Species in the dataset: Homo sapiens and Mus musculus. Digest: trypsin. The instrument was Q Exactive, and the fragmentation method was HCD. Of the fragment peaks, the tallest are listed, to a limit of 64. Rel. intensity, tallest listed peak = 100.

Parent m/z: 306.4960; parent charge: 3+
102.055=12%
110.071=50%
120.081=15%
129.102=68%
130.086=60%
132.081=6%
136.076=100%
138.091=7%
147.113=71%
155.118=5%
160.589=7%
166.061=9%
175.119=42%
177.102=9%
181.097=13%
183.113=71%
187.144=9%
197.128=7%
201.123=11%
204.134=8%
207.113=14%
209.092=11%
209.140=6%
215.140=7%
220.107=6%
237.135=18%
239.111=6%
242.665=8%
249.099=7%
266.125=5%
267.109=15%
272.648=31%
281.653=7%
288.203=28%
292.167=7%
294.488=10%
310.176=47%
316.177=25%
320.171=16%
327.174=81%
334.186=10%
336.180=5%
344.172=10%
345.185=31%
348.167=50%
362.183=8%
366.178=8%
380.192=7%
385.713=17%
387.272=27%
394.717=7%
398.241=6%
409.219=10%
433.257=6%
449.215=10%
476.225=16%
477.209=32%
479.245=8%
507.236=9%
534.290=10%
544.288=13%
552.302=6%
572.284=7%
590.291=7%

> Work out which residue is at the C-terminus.
K = lysine.

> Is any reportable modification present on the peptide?
No, nothing to report.

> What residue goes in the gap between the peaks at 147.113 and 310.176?
The gap amounts to 163.063; the matching residue is tyrosine (Y) at residue mass 163.063.

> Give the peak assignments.
147.113 (y1 +K) | 310.176 (y2 +Y) | 552.302 (y4 +EL) | 345.185 (y5^2 +H) | 394.717 (y6^2 +V) | 366.178 (b3 +EVH) | 129.102 (y1-18) | 130.086 (y1-17) | 292.167 (y2-18) | 534.290 (y4-18) | 336.180 (y5-18^2) | 385.713 (y6-18^2) | 348.167 (b3-18) | 477.209 (b4-18) | 239.111 (b4-18^2) | 590.291 (b5-18) | 102.055 (a1) | 201.123 (a2) | 209.140 (internal-VH-28) | 237.135 (internal-VH) | 249.099 (internal-HE-18) | 267.109 (internal-HE) | 362.183 (internal-HEL-18) | 380.192 (internal-HEL) | 110.071 (Imm-H) | 136.076 (Imm-Y)

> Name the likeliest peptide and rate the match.
EVHELYK (prob. 0.99)

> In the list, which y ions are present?
y1, y2, y4, y5 and y6.

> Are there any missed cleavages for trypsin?
None were missed.

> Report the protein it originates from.
RNA-binding protein RO60 (RO60, P10155, Homo sapiens), residues 208 to 214.